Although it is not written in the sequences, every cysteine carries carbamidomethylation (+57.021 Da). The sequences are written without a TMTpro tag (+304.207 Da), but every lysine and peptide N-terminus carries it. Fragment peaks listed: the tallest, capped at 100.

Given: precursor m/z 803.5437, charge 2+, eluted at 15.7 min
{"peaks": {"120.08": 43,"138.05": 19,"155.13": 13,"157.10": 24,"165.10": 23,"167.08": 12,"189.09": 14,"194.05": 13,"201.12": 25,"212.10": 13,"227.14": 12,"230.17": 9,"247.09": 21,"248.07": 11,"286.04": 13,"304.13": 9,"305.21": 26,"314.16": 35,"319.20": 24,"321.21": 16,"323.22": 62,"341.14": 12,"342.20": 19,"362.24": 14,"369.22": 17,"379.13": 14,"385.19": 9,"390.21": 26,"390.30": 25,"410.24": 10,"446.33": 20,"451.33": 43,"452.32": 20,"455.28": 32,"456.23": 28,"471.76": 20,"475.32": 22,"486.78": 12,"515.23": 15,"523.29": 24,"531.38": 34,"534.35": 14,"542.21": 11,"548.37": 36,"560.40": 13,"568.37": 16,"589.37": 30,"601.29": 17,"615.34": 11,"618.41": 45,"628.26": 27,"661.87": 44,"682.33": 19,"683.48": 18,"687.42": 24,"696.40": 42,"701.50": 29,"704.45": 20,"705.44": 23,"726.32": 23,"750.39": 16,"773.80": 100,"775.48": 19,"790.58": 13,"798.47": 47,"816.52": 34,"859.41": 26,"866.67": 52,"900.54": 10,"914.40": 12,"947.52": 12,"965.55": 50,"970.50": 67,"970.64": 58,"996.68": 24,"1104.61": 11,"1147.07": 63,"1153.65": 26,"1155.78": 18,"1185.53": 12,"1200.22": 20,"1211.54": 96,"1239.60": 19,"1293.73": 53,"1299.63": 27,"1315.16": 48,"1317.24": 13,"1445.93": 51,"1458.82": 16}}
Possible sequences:
* GLLIDLLIK	0.90
Precursor error: +0.1 ppm; Explained intensity: 6%; Precursor neutral mass: 1605.073 Da; Stretches of unproven order: none
What each peak is:
ion	m/z
b1+	362.24
b2+	475.32
b4-H2O+	683.48
b4+	701.50
y4+	790.58
b5+	816.52
b8+	1155.78

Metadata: The specimen is from Homo sapiens. Recorded for this sample: run type: fraction series; material: spinal cord tissue; extract: high-pH reversed-phase peptide fraction; fraction: 49. Proteolytic enzyme: trypsin. Recorded with HCD fragmentation (instrument: Orbitrap Astral).